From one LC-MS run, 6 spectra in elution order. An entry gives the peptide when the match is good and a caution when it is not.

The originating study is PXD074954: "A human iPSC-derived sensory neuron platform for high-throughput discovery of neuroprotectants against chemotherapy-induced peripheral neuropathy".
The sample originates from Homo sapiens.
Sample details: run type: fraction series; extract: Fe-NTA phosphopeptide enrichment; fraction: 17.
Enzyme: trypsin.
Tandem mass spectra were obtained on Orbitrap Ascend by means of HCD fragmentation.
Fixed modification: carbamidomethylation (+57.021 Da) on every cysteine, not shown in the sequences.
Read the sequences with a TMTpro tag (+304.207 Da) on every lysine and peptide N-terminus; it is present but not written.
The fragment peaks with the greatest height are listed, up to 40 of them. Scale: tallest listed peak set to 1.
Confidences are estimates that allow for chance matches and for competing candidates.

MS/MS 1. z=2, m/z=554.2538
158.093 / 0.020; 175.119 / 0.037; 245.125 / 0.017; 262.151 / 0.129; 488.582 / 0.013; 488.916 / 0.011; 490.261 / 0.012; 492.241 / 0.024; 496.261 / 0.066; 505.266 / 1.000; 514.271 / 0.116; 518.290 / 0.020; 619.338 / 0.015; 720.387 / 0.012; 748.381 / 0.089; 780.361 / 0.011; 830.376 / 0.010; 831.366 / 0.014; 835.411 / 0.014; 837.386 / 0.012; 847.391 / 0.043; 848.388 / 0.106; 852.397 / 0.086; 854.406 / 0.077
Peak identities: y1 175.119, y2 262.151, y4 492.241, y1-NH3 158.093, y2-NH3 245.125, b3-H3PO4 518.290, b4-H3PO4 619.338, b5-H3PO4 748.381, b6-H3PO4 835.411, precursor-H3PO4++ 505.266
Match: S[Phospho]GSTESR (50%); SGS[Phospho]TESR (45%)

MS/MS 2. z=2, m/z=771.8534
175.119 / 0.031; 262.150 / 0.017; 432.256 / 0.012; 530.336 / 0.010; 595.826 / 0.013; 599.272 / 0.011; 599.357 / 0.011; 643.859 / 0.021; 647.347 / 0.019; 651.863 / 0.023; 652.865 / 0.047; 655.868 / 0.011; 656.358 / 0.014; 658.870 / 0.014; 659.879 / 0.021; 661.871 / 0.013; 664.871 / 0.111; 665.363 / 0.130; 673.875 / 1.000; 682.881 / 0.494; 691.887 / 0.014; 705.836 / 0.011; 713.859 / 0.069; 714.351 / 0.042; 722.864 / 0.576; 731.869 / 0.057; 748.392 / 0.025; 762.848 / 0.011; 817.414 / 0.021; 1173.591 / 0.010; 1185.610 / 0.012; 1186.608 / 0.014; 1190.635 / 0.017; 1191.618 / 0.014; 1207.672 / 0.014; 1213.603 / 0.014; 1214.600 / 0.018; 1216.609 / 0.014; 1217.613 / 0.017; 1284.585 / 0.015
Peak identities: y1 175.119, y2 262.150, y4 432.256, y6 647.347, y7 748.392, y8-H3PO4 817.414, b2-H3PO4 530.336, precursor-H3PO4++ 722.864, precursor-H2O++ 762.848
Match: S[Phospho]RS[Phospho]TNTAVSR (95%)

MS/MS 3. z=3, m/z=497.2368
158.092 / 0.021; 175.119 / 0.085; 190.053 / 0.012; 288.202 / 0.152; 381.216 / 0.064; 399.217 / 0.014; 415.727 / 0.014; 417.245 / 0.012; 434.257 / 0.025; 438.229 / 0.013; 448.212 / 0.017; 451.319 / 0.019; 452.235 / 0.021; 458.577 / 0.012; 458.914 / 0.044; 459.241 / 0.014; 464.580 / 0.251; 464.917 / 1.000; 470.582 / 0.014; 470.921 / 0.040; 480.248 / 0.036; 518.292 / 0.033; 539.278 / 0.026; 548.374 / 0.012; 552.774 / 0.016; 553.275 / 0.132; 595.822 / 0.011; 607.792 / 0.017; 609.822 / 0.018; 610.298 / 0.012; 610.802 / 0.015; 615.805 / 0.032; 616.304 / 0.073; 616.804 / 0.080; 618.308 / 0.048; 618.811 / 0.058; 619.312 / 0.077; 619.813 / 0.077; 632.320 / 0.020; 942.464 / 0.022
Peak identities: y1 175.119, y1-NH3 158.092, precursor-H3PO4+++ 464.580
Match: DSLRDES[Phospho]QR (30%); DS[Phospho]LRDESQR (30%)

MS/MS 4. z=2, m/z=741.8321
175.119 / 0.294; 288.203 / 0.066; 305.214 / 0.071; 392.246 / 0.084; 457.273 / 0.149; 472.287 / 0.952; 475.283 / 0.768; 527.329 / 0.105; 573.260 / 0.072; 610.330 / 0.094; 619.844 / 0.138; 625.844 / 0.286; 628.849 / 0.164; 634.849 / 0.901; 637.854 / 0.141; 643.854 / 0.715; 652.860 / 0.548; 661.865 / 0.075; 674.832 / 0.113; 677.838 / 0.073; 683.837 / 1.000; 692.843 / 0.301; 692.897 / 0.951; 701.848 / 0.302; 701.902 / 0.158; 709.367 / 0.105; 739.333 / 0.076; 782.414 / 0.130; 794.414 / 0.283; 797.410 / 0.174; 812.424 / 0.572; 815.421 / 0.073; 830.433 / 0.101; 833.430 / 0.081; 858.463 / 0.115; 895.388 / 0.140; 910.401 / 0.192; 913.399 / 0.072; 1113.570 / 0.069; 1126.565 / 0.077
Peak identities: y1 175.119, y2 288.203, y4 472.287, y8 910.401, b1 392.246, b2 573.260, y8-H3PO4 812.424, b2-H3PO4 475.283, b4-H2O 739.333, b6-H3PO4 913.399, precursor-H3PO4++ 692.843, whole tag 305.214
Match: ST[Phospho]PSSS[Phospho]PSLR (75%); ST[Phospho]PS[Phospho]SSPSLR (15%); ST[Phospho]PSS[Phospho]SPSLR (5%)

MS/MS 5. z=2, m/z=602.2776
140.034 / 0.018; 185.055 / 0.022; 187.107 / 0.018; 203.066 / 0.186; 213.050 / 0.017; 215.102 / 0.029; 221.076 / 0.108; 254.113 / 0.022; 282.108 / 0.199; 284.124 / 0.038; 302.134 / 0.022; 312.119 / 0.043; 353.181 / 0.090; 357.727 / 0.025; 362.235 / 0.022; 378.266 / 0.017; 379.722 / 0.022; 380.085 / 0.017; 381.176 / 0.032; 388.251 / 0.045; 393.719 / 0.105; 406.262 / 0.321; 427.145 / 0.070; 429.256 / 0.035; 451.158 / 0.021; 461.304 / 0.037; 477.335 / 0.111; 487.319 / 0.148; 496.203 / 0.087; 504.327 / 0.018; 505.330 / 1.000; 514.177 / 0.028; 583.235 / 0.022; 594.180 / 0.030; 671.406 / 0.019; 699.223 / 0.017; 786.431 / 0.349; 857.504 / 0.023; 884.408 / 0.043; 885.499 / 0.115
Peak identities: y2 221.076, y6 699.223, b1 406.262, b2 505.330, b5 884.408, y2-H2O 203.066, y3-H2O 302.134, b2-H2O 487.319, b4-H3PO4 671.406, b5-H3PO4 786.431, b6-H3PO4 885.499, a1 378.266, a2 477.335, int. DV-CO 187.107, int. DV 215.102, int. PS[Phospho]D 380.085, int. PS[Phospho]DVD 594.180
Match: TVPS[Phospho]DVDS (99%)

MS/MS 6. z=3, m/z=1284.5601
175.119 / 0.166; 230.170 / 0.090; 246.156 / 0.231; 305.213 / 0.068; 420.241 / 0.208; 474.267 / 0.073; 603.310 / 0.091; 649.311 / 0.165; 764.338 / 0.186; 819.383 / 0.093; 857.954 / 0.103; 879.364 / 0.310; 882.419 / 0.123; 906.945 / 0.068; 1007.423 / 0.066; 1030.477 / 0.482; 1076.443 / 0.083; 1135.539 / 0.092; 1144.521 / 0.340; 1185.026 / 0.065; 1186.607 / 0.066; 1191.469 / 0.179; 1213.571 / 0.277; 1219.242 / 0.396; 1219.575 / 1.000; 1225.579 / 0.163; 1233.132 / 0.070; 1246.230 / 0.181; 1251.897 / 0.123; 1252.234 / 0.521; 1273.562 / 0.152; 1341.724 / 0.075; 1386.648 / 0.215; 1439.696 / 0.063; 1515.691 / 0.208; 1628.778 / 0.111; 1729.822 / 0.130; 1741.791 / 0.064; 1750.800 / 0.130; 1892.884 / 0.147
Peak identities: y1 175.119, y2 246.156, y4 474.267, y5 603.310, y7 819.383, y9 1030.477, y10 1144.521, y11 1273.562, y12 1386.648, y13 1515.691, y14 1628.778, y15 1729.822, y16 1892.884, b1 420.241, b3 649.311, b4 764.338, b5 879.364, b6 1007.423, y19-H3PO4++ 1233.132, b7-H3PO4 1076.443, b8-H3PO4 1191.469, precursor-H3PO4+++ 1251.897, whole tag 305.213, precursor-H3PO4+++ M+1 1252.234
Match: DNDDDQS[Phospho]DKGT[Phospho]YTIELENPNSEEVEAR (98%)